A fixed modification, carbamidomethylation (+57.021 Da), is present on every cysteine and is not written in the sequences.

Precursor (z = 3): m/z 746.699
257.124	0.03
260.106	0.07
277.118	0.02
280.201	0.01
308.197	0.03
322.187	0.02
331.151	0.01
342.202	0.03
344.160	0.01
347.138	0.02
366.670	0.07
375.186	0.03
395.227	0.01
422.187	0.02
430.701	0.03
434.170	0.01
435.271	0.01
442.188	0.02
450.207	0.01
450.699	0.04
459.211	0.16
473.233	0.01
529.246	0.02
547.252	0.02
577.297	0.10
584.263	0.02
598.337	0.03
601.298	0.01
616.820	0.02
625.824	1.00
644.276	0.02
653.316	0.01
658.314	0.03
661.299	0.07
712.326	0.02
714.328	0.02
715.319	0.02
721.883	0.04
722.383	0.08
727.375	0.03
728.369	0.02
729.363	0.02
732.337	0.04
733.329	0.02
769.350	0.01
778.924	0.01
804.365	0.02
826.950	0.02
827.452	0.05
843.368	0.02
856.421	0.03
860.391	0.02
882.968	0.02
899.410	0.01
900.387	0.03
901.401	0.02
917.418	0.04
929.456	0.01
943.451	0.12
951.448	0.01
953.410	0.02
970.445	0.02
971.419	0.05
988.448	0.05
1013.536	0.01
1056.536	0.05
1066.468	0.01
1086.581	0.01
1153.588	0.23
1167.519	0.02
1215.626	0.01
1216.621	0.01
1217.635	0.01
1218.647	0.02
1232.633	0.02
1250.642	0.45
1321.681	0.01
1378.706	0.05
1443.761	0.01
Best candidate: MQSSLNAQGAPPLSEEYLFR
Match probability: 99%
Chemical formula: C98H152N26O32S; Explained intensity: 77%; Cleavages seen: 17 of 19; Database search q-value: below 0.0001; Source protein: Oxidoreductase, aldo/keto reductase family (MXAN_7043, Q1CWR7); Species: Myxococcus xanthus; Measured neutral mass: 2237.075 Da
Fragment annotation: 257.124 [internal-AQG] | 260.106 [b2] | 308.197 [internal-PPL] | 322.187 [y2] | 347.138 [b3] | 395.227 [internal-PPLS] | 434.170 [b4] | 435.271 [y3] | 459.211 [internal-LSEE] | 529.246 [b5-H2O] | 547.252 [b5] | 577.297 [y9^2+] | 598.337 [y4] | 616.820 [y10-H2O^2+] | 625.824 [y10^2+] | 644.276 [b6-NH3] | 653.316 [internal-PPLSEE] | 661.299 [b6] | 714.328 [b7-H2O] | 727.375 [y5] | 732.337 [b7] | 843.368 [b8-NH3] | 856.421 [y6] | 860.391 [b8] | 899.410 [b9-H2O] | 900.387 [b9-NH3] | 917.418 [b9] | 943.451 [y7] | 970.445 [b10-H2O] | 971.419 [b10-NH3] | 988.448 [b10] | 1056.536 [y8] | 1153.588 [y9] | 1232.633 [y10-H2O] | 1250.642 [y10] | 1321.681 [y11] | 1378.706 [y12]

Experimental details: The sample is from Myxococcus xanthus DK 1622. Sample details: strain: DK1622 background; material: cells. Enzymatic digestion was performed using trypsin. Spectra were acquired by HCD fragmentation; the instrument was Orbitrap Exploris 480.